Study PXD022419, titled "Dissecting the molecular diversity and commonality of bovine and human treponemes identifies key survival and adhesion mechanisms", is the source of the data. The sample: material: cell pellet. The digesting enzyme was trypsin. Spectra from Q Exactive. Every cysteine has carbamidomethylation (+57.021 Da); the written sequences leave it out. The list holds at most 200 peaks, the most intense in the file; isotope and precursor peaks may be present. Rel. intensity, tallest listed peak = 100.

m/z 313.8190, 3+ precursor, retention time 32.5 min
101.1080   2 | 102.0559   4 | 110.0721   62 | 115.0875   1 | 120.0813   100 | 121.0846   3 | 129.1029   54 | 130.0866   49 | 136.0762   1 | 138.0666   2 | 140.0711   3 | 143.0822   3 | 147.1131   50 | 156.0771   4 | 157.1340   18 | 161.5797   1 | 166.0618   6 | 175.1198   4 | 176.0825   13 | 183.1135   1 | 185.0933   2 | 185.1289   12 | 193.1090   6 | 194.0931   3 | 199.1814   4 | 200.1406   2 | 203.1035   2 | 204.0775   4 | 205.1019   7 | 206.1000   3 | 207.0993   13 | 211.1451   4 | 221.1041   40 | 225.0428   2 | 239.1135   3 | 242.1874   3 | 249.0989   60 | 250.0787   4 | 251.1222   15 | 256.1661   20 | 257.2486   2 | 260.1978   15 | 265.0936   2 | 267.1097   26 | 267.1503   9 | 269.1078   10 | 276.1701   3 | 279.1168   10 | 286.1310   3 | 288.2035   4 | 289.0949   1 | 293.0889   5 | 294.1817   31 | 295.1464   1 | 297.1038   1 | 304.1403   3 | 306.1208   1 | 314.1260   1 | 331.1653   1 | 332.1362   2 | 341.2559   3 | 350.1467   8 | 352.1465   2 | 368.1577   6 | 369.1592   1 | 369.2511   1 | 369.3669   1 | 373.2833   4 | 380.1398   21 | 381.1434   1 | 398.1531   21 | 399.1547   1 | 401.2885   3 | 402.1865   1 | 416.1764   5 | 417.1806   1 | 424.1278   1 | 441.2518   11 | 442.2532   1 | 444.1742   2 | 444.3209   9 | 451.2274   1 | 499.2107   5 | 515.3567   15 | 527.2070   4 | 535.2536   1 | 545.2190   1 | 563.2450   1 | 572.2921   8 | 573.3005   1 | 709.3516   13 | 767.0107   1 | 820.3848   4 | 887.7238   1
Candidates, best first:
* TEHMFFK [0.99]
Modifications: none; Elemental formula: C44H62N10O11S; Mass error: +3.3 ppm; Matched intensity: 68%; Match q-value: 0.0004; Measured neutral mass: 938.435 Da; Order not shown by the fragments: T1-E2
Fragment annotation:
y1	147.1131
y2	294.1817
y3	441.2518
y4	572.2921
y5	709.3516
b3	368.1577
y1-H2O	129.1029
y1-NH3	130.0866
y2-H2O	276.1701
y6-H2O	820.3848
b3-H2O	350.1467
a2	203.1035
internal-EH-CO	239.1135
internal-EH-H2O	249.0989
internal-MF-CO	251.1222
internal-EH	267.1097
internal-FF-CO	267.1503
internal-HM	269.1078
internal-MF	279.1168
internal-FF	295.1464
internal-EHM-H2O	380.1398
internal-EHM	398.1531
internal-HMF	416.1764
internal-EHMF	545.2190
internal-HMFF	563.2450
imm(K)	101.1080
imm(E)	102.0559
imm(H)	110.0721
imm(F)	120.0813
imm(F) isotope	121.0846
b3 isotope	369.1592
internal-EHM-H2O isotope	381.1434
internal-EHM isotope	399.1547
internal-HMF isotope	417.1806
y3 isotope	442.2532
y4 isotope	573.3005